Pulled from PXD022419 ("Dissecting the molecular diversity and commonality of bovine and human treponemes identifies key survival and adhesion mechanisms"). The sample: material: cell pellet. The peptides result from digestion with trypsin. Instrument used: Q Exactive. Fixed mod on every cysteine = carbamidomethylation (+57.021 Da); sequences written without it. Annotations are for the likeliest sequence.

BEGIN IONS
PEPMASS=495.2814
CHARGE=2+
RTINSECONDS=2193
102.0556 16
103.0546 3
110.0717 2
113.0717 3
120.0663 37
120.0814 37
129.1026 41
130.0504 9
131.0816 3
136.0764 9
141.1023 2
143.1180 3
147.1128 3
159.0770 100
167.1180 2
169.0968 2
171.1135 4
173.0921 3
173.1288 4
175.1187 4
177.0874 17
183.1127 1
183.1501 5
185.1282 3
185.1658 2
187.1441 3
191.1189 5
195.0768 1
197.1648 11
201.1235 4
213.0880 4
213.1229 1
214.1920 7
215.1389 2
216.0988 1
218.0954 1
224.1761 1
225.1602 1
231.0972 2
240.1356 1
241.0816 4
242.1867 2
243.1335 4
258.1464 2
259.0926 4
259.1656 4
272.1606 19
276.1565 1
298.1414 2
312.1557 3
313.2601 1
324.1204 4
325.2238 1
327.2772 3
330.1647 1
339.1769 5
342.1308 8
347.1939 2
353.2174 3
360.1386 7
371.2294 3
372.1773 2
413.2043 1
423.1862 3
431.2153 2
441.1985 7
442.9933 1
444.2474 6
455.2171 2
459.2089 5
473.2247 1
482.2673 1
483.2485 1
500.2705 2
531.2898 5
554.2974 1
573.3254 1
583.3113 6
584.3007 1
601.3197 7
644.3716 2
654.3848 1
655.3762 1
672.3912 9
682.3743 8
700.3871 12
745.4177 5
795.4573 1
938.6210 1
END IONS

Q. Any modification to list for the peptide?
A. None to report.

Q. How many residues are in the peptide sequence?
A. Length: 9 residues.

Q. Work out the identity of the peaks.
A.
y1-18 102.0556
y1 120.0663
internal LG-28 143.1180
y2-18 159.0770
internal LG 171.1135
internal TV-28 173.1288
y2 177.0874
internal TV-18 183.1127
internal TV 201.1235
internal ET-18 213.0880
a2 214.1920
internal IE-28 215.1389
b2-18 224.1761
b2-17 225.1602
internal ET 231.0972
internal EE-18 241.0816
b2 242.1867
internal IE 243.1335
internal EE 259.0926
y3-18 272.1606
internal ETV-18 312.1557
internal ETV 330.1647
internal EET-18 342.1308
b3-18 353.2174
internal EET 360.1386
b3 371.2294
internal IEE 372.1773
internal EETV 459.2089
internal IEET 473.2247
b4-17 483.2485
b4 500.2705
a5 573.3254
b5-18 583.3113
b5 601.3197
a6 672.3912
b6-18 682.3743
b6 700.3871
b7-18 795.4573

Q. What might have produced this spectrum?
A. KIEETVLGT
Match probability: 0.99

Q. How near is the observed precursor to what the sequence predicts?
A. Theory gives m/z 495.2793; the error is then +4.2 ppm.

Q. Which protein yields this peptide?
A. Uracil phosphoribosyltransferase (upp, A0A0B7GS01, Treponema phagedenis), residues 346 to 354.